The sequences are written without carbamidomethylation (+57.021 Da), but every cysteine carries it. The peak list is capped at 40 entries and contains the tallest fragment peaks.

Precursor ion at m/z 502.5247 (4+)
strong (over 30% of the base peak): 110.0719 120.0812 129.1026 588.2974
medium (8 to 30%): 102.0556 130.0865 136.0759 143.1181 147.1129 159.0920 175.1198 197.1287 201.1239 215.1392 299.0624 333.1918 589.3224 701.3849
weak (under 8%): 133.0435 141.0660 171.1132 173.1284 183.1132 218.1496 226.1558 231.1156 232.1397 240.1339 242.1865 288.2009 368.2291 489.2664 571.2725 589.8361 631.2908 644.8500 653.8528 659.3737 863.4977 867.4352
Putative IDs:
  KGLSSDLEGEKTTSLKWK (very likely, 90%)
Precursor mass error: +0.6 ppm; Share of listed intensity explained: 49%; Taxon: Homo sapiens; Measured neutral mass: 2006.070 Da
Peaks accounted for: {"y1-H2O": 129.1026, "b6": 588.2974, "imm. E": 102.0556, "y1": 147.1129, "y1-NH3": 130.0865, "y2": 333.1918, "imm. W": 159.0920, "b7": 701.3849, "y7": 863.4977, "y11-H2O++": 644.8500, "b6-NH3": 571.2725, "b4-H2O": 368.2291, "y11++": 653.8528}

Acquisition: The sample material stems from Homo sapiens. Experimental condition: material: primary fibroblasts; treatment: interleukin 1-beta; extract: cytoplasmic fraction; method: Q Exactive, data-dependent, label-free. Cleaved with trypsin. Fragmentation | HCD.